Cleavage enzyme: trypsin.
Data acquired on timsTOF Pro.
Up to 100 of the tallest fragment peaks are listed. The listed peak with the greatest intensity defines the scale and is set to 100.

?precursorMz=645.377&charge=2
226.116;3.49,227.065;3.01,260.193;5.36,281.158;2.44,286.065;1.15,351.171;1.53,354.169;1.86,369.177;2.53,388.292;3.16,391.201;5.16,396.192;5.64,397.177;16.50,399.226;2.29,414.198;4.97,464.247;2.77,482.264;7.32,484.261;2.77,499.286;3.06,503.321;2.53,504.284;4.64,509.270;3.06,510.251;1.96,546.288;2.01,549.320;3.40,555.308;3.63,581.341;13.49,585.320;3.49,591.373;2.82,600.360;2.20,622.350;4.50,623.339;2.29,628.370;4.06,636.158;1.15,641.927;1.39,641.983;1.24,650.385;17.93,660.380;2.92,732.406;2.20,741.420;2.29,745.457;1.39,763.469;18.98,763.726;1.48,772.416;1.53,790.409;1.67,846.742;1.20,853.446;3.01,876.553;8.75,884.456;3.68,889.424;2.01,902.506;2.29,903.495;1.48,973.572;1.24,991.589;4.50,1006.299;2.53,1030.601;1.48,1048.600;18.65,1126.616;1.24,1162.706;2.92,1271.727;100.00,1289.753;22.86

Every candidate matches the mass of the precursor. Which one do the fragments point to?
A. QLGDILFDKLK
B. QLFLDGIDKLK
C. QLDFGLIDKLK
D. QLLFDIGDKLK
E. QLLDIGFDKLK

A, QLGDILFDKLK. How many b and y ions does each candidate match? 10 for A, 5 for B, 5 for C, 5 for D and 6 for E.

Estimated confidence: firm, 99%
Explained peaks: 260.193 = y2, 388.292 = y3, 503.321 = y4, 650.385 = y5, 763.469 = y6, 876.553 = y7, 991.589 = y8, 1048.600 = y9, 581.341 = y10^2, 414.198 = b4, 745.457 = y6-18, 973.572 = y8-18, 1030.601 = y9-18, 281.158 = b3-18, 509.270 = b5-18, 510.251 = b5-17, 622.350 = b6-18, 623.339 = b6-17, 884.456 = b8-18, 1126.616 = b10-17, 399.226 = internal LGDI, 504.284 = internal LFDK